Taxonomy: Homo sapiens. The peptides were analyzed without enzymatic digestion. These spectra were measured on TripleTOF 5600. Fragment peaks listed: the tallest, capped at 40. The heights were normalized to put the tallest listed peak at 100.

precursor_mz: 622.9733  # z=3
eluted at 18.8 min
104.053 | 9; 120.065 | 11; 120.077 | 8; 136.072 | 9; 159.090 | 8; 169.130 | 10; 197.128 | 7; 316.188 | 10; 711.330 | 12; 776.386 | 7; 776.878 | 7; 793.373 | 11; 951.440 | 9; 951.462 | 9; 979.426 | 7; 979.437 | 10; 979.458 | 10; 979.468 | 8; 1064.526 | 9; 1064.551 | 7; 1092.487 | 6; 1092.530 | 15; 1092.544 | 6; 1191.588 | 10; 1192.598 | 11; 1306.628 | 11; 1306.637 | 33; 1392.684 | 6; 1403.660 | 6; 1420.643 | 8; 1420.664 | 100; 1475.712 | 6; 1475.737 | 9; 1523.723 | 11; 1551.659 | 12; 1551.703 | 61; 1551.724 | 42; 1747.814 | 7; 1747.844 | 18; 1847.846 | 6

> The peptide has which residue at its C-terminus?
That is threonine (T).

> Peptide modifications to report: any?
No, none to report.

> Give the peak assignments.
m/z 1420.664: b11
m/z 1551.724: b12
m/z 1306.637: b10
m/z 1747.844: b14
m/z 1523.723: a12
m/z 793.373: b6
m/z 120.065: y1
m/z 979.458: b7
m/z 316.188: y3
m/z 104.053: imm(M)
m/z 951.462: a7
m/z 159.090: imm(W)
m/z 1064.551: a8
m/z 197.128: internal PV
m/z 1092.544: b8
m/z 1403.660: b11-NH3
m/z 1392.684: a11

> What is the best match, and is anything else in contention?
LNYQHHWIVDNMPVT, 99%

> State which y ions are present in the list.
y1 and y3.

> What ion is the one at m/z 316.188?
At m/z 316.188 the ion is y3, which denotes the last 3 residues (PVT), charge 1+.

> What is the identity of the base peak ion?
That's b11 at m/z 1420.664, in other words the first 11 residues (LNYQHHWIVDN), charge 1+.